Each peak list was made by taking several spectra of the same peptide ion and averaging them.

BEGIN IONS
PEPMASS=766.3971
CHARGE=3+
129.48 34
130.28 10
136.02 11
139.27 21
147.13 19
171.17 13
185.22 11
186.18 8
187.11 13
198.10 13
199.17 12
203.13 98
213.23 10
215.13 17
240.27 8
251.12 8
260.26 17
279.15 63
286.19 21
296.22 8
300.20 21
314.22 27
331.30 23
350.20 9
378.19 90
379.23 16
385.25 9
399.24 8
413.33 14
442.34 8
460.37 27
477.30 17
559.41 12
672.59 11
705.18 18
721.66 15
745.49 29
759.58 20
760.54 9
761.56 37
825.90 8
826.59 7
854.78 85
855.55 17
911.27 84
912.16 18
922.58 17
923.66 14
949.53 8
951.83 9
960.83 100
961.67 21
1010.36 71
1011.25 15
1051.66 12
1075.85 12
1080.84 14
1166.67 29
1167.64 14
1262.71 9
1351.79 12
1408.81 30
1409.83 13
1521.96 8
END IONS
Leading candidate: MM[+15.9949]VVLGELGGKDEYSLVEALK, weak, 50%; alternatively M[+15.9949]MVVLGELGGKDEYSLVEALK, weak, 45%
The doubt is over which residue is modified.
Interpreted peaks (top candidate): 960.83 -> y18 2+, 378.19 -> b3, 854.78 -> y16 2+, 911.27 -> y17 2+, 1010.36 -> y19 2+, 279.15 -> b2, 761.56 -> y14 2+, 1408.81 -> y13, 1166.67 -> y10, 314.22 -> y3-NH3, 460.37 -> y4, 331.30 -> y3, 759.58 -> y7, 147.13 -> y1, 705.18 -> y13 2+, 260.26 -> y2, 477.30 -> b4, 922.58 -> y8, 379.23 -> b3 iso1, 1167.64 -> y10 iso1, 1409.83 -> y13 iso1, 559.41 -> y5, 1351.79 -> y12, 1051.66 -> y9, 136.02 -> immonium Y, 672.59 -> y6, 350.20 -> a3, 760.54 -> y7 iso1, 251.12 -> a2, 825.90 -> y15 2+, 1521.96 -> y14, 442.34 -> y4-H2O

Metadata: The sample under study is from Zea mays. Fragmentation by HCD. Fragment m/z values are accurate only to about 0.5.